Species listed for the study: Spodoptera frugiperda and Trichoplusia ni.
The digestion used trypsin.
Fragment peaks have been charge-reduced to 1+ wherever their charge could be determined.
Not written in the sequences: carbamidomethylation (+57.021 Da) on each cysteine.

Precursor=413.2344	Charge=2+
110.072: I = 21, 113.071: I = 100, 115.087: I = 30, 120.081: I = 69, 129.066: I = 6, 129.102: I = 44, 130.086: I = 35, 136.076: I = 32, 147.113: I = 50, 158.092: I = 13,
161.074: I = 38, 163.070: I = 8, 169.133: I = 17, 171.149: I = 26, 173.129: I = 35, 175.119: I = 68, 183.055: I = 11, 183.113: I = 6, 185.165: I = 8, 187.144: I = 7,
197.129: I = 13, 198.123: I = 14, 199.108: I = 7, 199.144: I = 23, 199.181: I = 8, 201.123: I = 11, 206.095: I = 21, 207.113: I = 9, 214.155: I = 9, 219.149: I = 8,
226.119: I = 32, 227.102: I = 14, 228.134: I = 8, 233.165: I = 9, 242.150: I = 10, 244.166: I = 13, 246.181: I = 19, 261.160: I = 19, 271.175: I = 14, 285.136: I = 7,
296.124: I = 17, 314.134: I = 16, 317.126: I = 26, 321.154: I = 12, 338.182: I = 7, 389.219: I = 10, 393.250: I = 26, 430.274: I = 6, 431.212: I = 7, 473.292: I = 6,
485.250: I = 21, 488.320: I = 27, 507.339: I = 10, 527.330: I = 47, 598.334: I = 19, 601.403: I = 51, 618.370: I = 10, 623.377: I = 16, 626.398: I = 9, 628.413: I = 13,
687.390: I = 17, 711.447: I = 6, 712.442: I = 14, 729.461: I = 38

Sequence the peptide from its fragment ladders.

The neutral mass calculated from the precursor m/z 413.2344 and charge 2+ is 824.454 Da.

y series (read from the C-terminus; start 19.018, water plus a proton):
y1 175.119: +156.101 = R
y2 338.182: +163.063 = Y
y3 485.250: +147.068 = F
y4 598.334: +113.084 = L/I
Last y ion to MH+: 227.13 = possibly A + R, or L/I + N, or Q + V (order not shown)

b fragments, read from the N-terminus, starting with one proton (1.007):
b? 129.066: +128.059 = possibly Q, or A + G (order not shown)
b? 228.134: +99.068 = V

Together the steps give [gap 128.059]VLFYR, with each open stretch written as its mass. L stands for leucine or isoleucine, which have the same mass.

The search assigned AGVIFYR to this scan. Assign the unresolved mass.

The gap of 128.059 is AG, calculated 128.059.
The whole peptide comes to 824.454 Da, against 824.454 measured.

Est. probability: 95%
Matched peaks: 120.081 [imm F], 129.066 [b2], 136.076 [imm Y], 158.092 [y1-NH3], 175.119 [y1], 228.134 [b3], 321.154 [y2-NH3], 338.182 [y2], 485.250 [y3], 598.334 [y4]